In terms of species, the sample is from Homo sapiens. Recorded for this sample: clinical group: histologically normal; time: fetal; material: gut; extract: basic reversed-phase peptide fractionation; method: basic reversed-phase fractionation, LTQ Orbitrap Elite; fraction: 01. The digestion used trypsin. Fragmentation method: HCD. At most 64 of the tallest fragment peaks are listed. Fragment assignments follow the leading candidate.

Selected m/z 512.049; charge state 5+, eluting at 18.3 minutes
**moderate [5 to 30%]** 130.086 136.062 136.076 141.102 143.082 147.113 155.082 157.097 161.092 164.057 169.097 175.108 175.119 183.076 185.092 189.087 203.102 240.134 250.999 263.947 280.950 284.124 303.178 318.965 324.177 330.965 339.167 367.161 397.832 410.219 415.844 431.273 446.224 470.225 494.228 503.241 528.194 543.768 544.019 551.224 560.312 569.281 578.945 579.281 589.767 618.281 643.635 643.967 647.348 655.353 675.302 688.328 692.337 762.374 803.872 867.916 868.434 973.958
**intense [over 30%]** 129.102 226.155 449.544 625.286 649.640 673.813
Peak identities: 155.08 a2; 175.12 y1; 183.08 b2; 284.12 b3; 303.18 y2; 324.18 y5²⁺; 367.16 b4-H2O; 431.27 y3; 470.23 internal-PDKE; 494.23 y8-H2O²⁺; 560.31 y4; 578.95 y14³⁺; 579.28 y14³⁺ isotope; 618.28 y10²⁺; 647.35 y5; 649.64 y16³⁺; 675.30 y11²⁺; 692.34 y17³⁺; 762.37 y6; 803.87 y13²⁺; 867.92 y14²⁺; 973.96 y16²⁺
Best candidate: [Gln->pyro-Glu]-QATTPKPDKEKNTEENDSEKQR (prob. 0.99)
Formula: C104H170N32O43 | Bonds covered: 14 of 21 | From protein: Biorientation of chromosomes in cell division protein 1-like 1 (BOD1L1, Q8NFC6) | Protein positions: 935-956 | Taxon: Homo sapiens | Neutral mass: 2555.209 Da | Order not shown by the fragments: Q1-A2, T4-P5, P7-D8, E10-K11, T13-N16